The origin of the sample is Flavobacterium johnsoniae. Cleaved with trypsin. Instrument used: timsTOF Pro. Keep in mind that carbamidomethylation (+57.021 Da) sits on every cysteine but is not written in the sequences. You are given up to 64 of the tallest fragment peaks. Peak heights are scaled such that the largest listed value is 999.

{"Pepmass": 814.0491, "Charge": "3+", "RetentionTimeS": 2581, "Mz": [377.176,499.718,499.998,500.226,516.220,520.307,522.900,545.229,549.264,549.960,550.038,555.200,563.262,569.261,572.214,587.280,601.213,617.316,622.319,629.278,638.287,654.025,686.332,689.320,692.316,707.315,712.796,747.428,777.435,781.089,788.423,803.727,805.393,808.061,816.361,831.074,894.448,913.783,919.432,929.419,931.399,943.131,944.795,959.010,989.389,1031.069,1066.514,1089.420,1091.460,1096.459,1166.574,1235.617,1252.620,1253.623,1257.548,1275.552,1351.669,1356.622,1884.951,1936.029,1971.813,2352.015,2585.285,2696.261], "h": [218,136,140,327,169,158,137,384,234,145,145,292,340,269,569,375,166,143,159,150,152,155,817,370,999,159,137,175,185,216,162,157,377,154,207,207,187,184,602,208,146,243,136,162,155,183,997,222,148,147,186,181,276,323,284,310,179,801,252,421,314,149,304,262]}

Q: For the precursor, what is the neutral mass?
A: Neutral mass: 2439.125 Da; formula: (m/z − 1.00728) × 3.

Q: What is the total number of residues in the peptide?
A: It has 22 residues.

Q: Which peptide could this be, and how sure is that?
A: VGTEEAVENCVSVFNIESDDVK (firm, 99%)

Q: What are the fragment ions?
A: {"516.22": "b5", "563.26": "y5", "569.26": "b6-H2O", "686.33": "b7", "692.32": "y6", "805.39": "y7", "919.43": "y8", "929.42": "b9", "1066.51": "y9", "1252.62": "y11", "1253.62": "y11 isotope", "1257.55": "b12-H2O", "1275.55": "b12", "1351.67": "y12", "1356.62": "b13-H2O"}